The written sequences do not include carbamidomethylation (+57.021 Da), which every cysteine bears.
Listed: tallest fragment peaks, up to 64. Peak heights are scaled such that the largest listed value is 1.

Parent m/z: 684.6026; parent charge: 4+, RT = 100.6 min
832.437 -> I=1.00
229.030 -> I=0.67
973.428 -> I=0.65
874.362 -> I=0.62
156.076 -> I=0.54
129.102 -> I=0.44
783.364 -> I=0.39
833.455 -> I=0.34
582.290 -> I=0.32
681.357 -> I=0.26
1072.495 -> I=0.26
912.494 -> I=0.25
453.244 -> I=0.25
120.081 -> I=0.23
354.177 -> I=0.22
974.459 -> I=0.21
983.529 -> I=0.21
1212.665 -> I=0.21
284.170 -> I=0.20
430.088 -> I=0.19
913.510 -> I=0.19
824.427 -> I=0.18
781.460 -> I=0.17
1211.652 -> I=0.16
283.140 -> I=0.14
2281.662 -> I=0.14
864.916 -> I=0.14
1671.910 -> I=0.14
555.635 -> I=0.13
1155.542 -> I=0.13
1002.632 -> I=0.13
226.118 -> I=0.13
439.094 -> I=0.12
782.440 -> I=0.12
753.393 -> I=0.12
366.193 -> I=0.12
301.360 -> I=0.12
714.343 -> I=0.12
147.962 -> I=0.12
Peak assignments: y1 at 156.076 | b2-NH3 at 226.118 | int PGAG at 283.140 | y2 at 284.170 | int PGAGA at 354.177 | int PGAGAV at 453.244 | b7 at 714.343 | y7 at 781.460 | y17^2 at 832.437 | b8 at 874.362 | y8 at 912.494 | b9 at 973.428 | y9 at 983.529 | b10 at 1072.495 | y11 at 1211.652 | y11 13C at 1212.665
Possible sequences:
1. KNAIDDGCVVPGAGAVEVAMAEALIKH - fairly high, 90%
PTMs: only the fixed ones
Calculated monoisotopic mass: 2734.3782 Da
Error: +1.1 ppm
Share of listed intensity explained: 51%
Bonds covered: 10 of 26
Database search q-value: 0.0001
Protein match: T-complex protein 1 subunit zeta (CCT6A, P40227)
Residues: 399-425
Order taken from the database: K1-G7, P11-V16, E17-V18, A21-I25

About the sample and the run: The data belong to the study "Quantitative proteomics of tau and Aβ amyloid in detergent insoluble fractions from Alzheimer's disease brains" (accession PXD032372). Biological source: Homo sapiens. Sample details: material: frontal cortex; clinical group: Alzheimer's disease. Proteolytic enzyme: Lys-N. The mass spectrometer used was Orbitrap Eclipse, with HCD as the fragmentation method.